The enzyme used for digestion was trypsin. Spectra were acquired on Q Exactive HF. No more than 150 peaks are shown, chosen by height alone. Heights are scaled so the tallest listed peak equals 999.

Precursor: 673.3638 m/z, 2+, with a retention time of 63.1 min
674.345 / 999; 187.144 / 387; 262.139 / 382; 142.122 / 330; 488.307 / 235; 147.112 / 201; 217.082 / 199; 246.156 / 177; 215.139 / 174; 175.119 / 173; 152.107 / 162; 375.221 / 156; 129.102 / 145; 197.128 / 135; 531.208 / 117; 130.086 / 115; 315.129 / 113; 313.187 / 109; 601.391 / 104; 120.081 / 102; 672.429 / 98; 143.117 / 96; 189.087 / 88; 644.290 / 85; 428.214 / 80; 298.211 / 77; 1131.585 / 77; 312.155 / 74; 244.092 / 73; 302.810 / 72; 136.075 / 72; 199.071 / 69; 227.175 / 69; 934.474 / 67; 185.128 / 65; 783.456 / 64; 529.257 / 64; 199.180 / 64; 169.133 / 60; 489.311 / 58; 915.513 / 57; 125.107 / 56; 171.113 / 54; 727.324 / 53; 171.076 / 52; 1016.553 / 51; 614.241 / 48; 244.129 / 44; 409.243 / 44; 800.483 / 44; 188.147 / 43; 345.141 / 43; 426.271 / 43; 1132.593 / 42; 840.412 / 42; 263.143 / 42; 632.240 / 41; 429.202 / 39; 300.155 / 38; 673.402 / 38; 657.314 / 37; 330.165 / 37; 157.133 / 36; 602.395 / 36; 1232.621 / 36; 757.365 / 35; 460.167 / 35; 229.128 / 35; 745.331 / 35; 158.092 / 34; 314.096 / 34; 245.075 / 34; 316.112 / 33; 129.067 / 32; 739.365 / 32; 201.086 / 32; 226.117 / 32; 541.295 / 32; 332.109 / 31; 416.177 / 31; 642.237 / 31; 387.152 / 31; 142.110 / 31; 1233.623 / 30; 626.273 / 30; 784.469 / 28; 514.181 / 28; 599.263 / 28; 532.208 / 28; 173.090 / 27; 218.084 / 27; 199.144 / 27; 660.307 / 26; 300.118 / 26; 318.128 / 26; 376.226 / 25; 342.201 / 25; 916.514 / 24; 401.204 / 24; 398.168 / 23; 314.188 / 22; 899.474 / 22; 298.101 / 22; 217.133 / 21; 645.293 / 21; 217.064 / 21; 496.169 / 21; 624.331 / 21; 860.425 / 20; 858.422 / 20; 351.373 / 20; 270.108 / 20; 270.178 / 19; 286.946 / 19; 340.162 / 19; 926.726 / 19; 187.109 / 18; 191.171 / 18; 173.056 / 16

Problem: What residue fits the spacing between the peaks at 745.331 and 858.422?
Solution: The step is 113.091; leucine or isoleucine (L/I) has residue mass 113.084 and matches it.

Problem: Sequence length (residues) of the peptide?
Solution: A total of 12 residues.

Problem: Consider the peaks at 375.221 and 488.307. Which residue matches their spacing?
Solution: Spacing 113.086 -> leucine or isoleucine (L/I), residue mass 113.084.

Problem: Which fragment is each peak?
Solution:
147.112 y1 +K
262.139 y2 +D
375.221 y3 +I
488.307 y4 +L
601.391 y5 +L
800.483 y7 +QA
915.513 y8 +D
1016.553 y9 +T
1131.585 y10 +D
215.139 b2 +LT
330.165 b3 +D
745.331 b7
858.422 b8 +L
129.102 y1-18
130.086 y1-17
244.129 y2-18
783.456 y7-17
197.128 b2-18
312.155 b3-18
727.324 b7-18
840.412 b8-18
187.144 a2
298.211 internal ALL
300.118 internal TDT-18
313.187 internal QAL
314.096 internal DTD-18
315.129 internal DQA
318.128 internal TDT
332.109 internal DTD
342.201 internal LID
345.141 internal TDQ
416.177 internal TDQA
426.271 internal QALL
428.214 internal DQAL
460.167 internal DTDQ
188.147 a2 M+1
263.143 y2 M+1
314.188 internal QAL M+1
376.226 y3 M+1
489.311 y4 M+1
602.395 y5 M+1
916.514 y8 M+1
1132.593 y10 M+1

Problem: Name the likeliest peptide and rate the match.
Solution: LTDTDQALLIDK
How sure: 99%
Competing matches: none

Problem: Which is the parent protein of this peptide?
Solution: Protein-tyrosine-phosphatase (PMI3533, B4EWC6, Proteus mirabilis), residues 48 to 59.

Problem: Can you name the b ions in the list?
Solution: b2, b3, b7 and b8.

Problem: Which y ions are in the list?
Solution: y1, y2, y3, y4, y5, y7, y8, y9 and y10.

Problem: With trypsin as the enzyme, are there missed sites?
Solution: No, none.